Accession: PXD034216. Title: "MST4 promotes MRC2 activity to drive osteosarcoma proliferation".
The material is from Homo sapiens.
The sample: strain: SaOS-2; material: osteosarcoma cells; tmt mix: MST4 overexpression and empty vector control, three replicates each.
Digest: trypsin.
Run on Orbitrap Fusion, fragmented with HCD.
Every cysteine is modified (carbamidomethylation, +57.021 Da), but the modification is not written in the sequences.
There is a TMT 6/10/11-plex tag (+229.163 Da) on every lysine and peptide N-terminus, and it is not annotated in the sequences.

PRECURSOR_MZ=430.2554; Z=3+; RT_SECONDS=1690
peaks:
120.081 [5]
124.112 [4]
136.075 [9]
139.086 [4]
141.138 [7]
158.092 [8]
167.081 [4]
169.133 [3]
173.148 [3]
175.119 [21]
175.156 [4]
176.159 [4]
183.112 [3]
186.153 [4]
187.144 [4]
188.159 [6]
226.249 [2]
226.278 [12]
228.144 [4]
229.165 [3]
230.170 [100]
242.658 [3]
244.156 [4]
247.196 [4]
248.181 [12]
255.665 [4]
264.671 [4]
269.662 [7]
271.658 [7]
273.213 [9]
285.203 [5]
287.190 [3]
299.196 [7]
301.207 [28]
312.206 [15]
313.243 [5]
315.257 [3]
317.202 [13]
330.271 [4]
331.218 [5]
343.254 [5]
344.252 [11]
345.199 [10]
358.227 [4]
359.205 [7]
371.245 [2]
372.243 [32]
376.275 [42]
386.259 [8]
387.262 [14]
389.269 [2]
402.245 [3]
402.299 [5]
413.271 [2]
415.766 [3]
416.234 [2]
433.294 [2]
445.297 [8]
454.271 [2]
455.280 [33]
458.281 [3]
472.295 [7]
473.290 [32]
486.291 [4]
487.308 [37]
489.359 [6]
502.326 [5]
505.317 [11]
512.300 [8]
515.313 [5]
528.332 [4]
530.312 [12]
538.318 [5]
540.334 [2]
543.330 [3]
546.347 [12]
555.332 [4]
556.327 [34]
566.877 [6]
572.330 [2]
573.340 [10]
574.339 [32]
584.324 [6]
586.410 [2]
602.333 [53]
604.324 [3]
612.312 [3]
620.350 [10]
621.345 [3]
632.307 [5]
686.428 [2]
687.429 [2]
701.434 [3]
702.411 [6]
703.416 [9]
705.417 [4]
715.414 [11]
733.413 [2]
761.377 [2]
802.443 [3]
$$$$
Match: AATTLDE(-h2o)K
Certainty: 70%
Other contenders: AATTLD(-h2o)EK, probability 20%
Taxon: Homo sapiens
Precursor neutral mass: 1287.744 Da
Annotated peaks, taking the likeliest candidate: y1 376.28; y2 487.31; y2(2+) 244.16; y3 602.33; y4 715.41; b1 301.21; b2 372.24; b3 473.29; b4 574.34; b5 687.43; b6 802.44; y3-H2O 584.32; b3-H2O 455.28; b4-H2O 556.33; a1 273.21; a2 344.25; a3 445.30; a4 546.35; intact tag 230.17